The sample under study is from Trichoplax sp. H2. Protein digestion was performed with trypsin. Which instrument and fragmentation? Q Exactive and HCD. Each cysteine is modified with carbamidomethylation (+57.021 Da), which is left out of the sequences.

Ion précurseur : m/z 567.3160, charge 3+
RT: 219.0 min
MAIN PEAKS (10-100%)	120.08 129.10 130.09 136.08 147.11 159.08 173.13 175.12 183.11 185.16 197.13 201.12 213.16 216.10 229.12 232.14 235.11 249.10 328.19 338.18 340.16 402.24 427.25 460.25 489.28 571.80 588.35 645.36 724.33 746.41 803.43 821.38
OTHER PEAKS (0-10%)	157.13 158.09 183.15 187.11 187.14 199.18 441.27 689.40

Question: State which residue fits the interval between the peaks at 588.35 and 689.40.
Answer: The separation is 101.05, consistent with threonine (T) at residue mass 101.05.

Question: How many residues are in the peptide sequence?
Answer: The peptide is 19 residues long.

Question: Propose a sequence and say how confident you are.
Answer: IDVLVAGAGTGGTVSGIGR
Est. probability: 99%
Alternative assignments: nothing close

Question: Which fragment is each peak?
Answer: 175.12 y_1; 232.14 y_2; 402.24 y_4; 489.28 y_5; 588.35 y_6; 689.40 y_7; 746.41 y_8; 803.43 y_9; 229.12 b_2; 328.19 b_3; 441.27 b_4; 158.09 y_1-NH3; 571.80 y_14-H2O(2+); 201.12 a_2; 159.08 int(GT); 185.16 int(VL-CO); 187.11 int(VS); 213.16 int(VL); 216.10 int(GTG); 427.25 int(DVLV)

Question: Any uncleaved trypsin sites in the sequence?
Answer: No.